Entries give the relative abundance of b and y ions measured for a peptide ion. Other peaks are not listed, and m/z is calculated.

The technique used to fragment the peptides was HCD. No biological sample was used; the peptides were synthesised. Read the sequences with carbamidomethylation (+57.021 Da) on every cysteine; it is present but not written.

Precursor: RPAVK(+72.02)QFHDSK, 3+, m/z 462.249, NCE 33
1060.542 [27] = y(8)+ | 961.474 [101] = y(7)+
899.510 [425] = b(7)+ | 761.358 [135] = y(6)+
752.441 [501] = b(6)+ | 633.299 [368] = y(5)+
624.383 [515] = b(5)+ | 619.817 [92] = b(10)++
614.820 [55] = y(10)++ | 576.301 [698] = b(9)++
530.775 [17] = y(8)++ | 518.788 [150] = b(8)++
486.231 [492] = y(4)+ | 481.241 [47] = y(7)++
450.259 [28] = b(7)++ | 424.267 [841] = b(4)+
376.724 [73] = b(6)++ | 349.172 [321] = y(3)+
325.198 [585] = b(3)+ | 317.153 [62] = y(5)++
312.695 [243] = b(5)++ | 254.161 [130] = b(2)+
243.619 [134] = y(4)++ | 234.145 [1000] = y(2)+
147.113 [232] = y(1)+

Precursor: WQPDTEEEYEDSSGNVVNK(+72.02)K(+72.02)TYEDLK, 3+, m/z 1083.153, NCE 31
1965.798 [14] = b(17)+ | 1940.945 [19] = y(16)+
1866.730 [21] = b(16)+ | 1825.918 [7] = y(15)+
1767.662 [41] = b(15)+ | 1738.886 [10] = y(14)+
1653.619 [13] = b(14)+ | 1651.854 [16] = y(13)+
1594.832 [26] = y(12)+ | 1509.565 [27] = b(12)+
1480.789 [17] = y(11)+ | 1467.156 [115] = y(24)++
1422.533 [61] = b(11)+ | 1418.630 [3] = y(23)++
1381.721 [675] = y(10)+ | 1310.593 [18] = y(21)++
1307.506 [63] = b(10)+ | 1282.652 [661] = y(9)+
1178.464 [137] = b(9)+ | 1168.610 [208] = y(8)+
1035.497 [12] = y(17)++ | 1015.400 [225] = b(8)+
968.494 [527] = y(7)+ | 913.463 [18] = y(15)++
886.358 [187] = b(7)+ | 869.947 [14] = y(14)++
826.430 [18] = y(13)++ | 797.920 [11] = y(12)++
768.377 [710] = y(6)+ | 757.315 [128] = b(6)+
740.898 [6] = y(11)++ | 691.364 [77] = y(10)++
667.330 [435] = y(5)+ | 641.830 [187] = y(9)++
628.273 [42] = b(5)+ | 584.808 [66] = y(8)++
527.225 [63] = b(4)+ | 504.266 [325] = y(4)+
375.224 [382] = y(3)+ | 315.145 [1000] = b(2)+
260.197 [368] = y(2)+ | 147.113 [306] = y(1)+

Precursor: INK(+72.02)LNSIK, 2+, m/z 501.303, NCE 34
888.515 [1000] = y(7)+ | 774.472 [544] = y(6)+
742.409 [106] = b(6)+ | 574.356 [517] = y(5)+
461.272 [322] = y(4)+ | 444.761 [64] = y(7)++
428.250 [354] = b(3)+ | 387.740 [27] = y(6)++
347.229 [267] = y(3)+ | 328.192 [9] = b(5)++
260.197 [89] = y(2)+ | 228.134 [162] = b(2)+
147.113 [246] = y(1)+

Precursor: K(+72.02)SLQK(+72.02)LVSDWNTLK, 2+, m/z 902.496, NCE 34
1603.869 [73] = y(13)+ | 1516.837 [160] = y(12)+
1403.753 [242] = y(11)+ | 1275.694 [771] = y(10)+
1075.578 [991] = y(9)+ | 962.494 [988] = y(8)+
941.567 [75] = b(7)+ | 863.426 [1000] = y(7)+
842.498 [83] = b(6)+ | 776.394 [236] = y(6)+
729.414 [229] = b(5)+ | 661.367 [585] = y(5)+
529.298 [427] = b(4)+ | 475.287 [292] = y(4)+
401.239 [685] = b(3)+ | 361.245 [190] = y(3)+
288.155 [532] = b(2)+ | 260.197 [138] = y(2)+
147.113 [201] = y(1)+

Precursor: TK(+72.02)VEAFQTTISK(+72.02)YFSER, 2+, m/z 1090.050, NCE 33
1877.928 [223] = y(15)+ | 1778.859 [362] = y(14)+
1649.817 [359] = y(13)+ | 1578.780 [506] = y(12)+
1431.711 [469] = y(11)+ | 1303.653 [585] = y(10)+
1202.605 [406] = y(9)+ | 1101.557 [211] = y(8)+
988.473 [551] = y(7)+ | 901.441 [114] = y(6)+
748.388 [47] = b(6)+ | 701.325 [168] = y(5)+
601.319 [101] = b(5)+ | 538.262 [161] = y(4)+
530.282 [123] = b(4)+ | 401.239 [433] = b(3)+
391.194 [156] = y(3)+ | 304.162 [42] = y(2)+
302.171 [1000] = b(2)+ | 175.119 [175] = y(1)+

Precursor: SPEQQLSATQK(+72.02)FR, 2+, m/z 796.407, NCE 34
1407.723 [191] = y(11)+ | 1278.680 [207] = y(10)+
1150.621 [469] = y(9)+ | 1022.563 [641] = y(8)+
909.479 [1000] = y(7)+ | 822.447 [288] = y(6)+
752.891 [16] = y(12)++ | 751.410 [210] = y(5)+
709.352 [24] = b(12)++ | 683.336 [51] = b(6)+
650.362 [86] = y(4)+ | 570.252 [106] = b(5)+
522.303 [75] = y(3)+ | 442.193 [142] = b(4)+
322.187 [75] = y(2)+ | 314.135 [193] = b(3)+
185.092 [240] = b(2)+ | 175.119 [211] = y(1)+

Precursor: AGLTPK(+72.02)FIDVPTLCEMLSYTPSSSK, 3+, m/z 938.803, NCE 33
1312.715 [63] = b(12)+ | 1287.129 [66] = y(22)++
1229.572 [100] = y(11)+ | 1114.614 [373] = b(10)+
1100.529 [170] = y(10)+ | 1015.546 [198] = b(9)+
980.002 [84] = b(17)++ | 969.489 [308] = y(9)+
900.519 [129] = b(8)+ | 856.405 [643] = y(8)+
787.435 [86] = b(7)+ | 769.373 [251] = y(7)+
640.366 [71] = b(6)+ | 606.309 [259] = y(6)+
505.262 [1000] = y(5)+ | 343.198 [165] = b(4)+
321.177 [92] = y(3)+ | 242.150 [151] = b(3)+
147.113 [170] = y(1)+ | 129.066 [47] = b(2)+

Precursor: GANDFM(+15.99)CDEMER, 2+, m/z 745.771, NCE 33
679.272 [483] = y(5)+ | 564.245 [478] = y(4)+
505.204 [259] = b(5)+ | 435.202 [379] = y(3)+
358.136 [814] = b(4)+ | 304.162 [438] = y(2)+
243.109 [399] = b(3)+ | 175.119 [1000] = y(1)+
129.066 [596] = b(2)+